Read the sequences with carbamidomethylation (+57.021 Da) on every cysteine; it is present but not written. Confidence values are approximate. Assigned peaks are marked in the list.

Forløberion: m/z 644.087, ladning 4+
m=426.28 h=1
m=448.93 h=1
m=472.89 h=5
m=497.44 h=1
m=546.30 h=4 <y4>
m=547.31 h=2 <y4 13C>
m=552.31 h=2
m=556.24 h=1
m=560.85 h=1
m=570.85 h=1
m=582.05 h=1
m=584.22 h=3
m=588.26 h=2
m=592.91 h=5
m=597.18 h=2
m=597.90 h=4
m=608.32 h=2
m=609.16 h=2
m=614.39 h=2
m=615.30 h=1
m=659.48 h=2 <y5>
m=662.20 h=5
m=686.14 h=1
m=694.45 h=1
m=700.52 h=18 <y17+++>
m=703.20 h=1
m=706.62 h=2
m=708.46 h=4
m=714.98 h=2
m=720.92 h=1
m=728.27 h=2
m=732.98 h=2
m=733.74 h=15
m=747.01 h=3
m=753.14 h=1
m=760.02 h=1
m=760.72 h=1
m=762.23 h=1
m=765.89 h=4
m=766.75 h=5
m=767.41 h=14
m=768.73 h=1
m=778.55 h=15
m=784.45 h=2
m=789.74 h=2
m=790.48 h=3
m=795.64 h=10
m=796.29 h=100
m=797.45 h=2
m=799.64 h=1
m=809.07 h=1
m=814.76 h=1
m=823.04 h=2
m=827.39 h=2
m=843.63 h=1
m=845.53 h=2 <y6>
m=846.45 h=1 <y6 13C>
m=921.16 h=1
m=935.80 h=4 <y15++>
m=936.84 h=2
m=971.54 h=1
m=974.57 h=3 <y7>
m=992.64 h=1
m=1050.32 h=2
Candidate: GMSTVDLPKDDAKLKEWIIERE
Chance of being right: 99%
Mods: none
Elemental formula: C113H185N29O37S
Theoretical neutral mass: 2572.3207 Da
Matched intensity: 12%
Order taken from the database: G1-V5, D6-L7, P8-K15, I19-E22

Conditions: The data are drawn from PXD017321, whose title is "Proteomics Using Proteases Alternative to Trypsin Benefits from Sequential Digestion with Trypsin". Biological source: Schizosaccharomyces pombe OY26. Conditions of this sample: strain: oy26; material: whole cell lysate; extract: in-gel digest with GluC. The proteins had been digested by Glu-C. Precursors were fragmented using CID; instrument: LTQ Orbitrap Elite. Low-resolution MS/MS; allow 0.5 m/z on fragment masses.